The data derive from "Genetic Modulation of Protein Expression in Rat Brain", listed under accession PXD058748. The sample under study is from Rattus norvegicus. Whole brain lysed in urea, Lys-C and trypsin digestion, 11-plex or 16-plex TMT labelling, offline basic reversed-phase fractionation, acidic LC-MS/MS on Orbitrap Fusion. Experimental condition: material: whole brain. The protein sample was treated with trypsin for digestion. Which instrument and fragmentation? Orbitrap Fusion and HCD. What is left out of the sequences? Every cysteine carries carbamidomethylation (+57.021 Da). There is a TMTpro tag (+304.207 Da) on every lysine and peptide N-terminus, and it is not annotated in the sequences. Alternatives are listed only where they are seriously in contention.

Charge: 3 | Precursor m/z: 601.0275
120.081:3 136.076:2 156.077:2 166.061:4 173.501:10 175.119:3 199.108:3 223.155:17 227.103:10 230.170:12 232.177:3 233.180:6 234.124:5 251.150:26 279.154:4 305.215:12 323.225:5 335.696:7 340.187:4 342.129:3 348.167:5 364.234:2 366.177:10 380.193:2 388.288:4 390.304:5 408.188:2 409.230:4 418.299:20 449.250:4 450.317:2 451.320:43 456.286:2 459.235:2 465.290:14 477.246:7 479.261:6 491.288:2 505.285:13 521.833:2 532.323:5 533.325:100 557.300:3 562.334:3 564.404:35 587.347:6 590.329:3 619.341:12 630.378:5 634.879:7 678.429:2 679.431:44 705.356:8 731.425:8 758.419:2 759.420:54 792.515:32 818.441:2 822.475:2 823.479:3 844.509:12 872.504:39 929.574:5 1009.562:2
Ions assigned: 451.320 is y1 +K, 564.404 is y2 +I, 679.431 is y3 +D, 792.515 is y4 +L, 929.574 is y5 +H, 465.290 is y5(2+), 521.833 is y6(2+) +L, 634.879 is y8(2+) +PE, 418.299 is b1 +L, 533.325 is b2 +D, 630.378 is b3 +P, 759.420 is b4 +E, 872.504 is b5 +L, 1009.562 is b6 +H, 505.285 is b6(2+), 619.341 is b8(2+) +LD, 456.286 is y5-H2O(2+), 390.304 is a1, 731.425 is a4, 844.509 is a5, 199.108 is int. PE-CO, 223.155 is int. LH-CO, 227.103 is int. PE, 251.150 is int. LH, 340.187 is int. PEL, 342.129 is int. DPE, 364.234 is int. LHL, 366.177 is int. HLD, 380.193 is int. ELH, 477.246 is int. PELH, 479.261 is int. LHLD, 590.329 is int. PELHL, 705.356 is int. PELHLD, 305.215 is intact tag
Best candidate: LDPELHLDIK
Posterior probability: 0.99
Other contenders: n/a
Modifications: only the fixed ones
Chemical formula: C70[13C]14H139N15[15N]4O23
Theoretical neutral mass: 1800.0642 Da
Backbone bonds with an ion: 9 of 9
Taxon: Rattus norvegicus
Precursor neutral mass: 1800.061 Da
Stretches of unproven order: none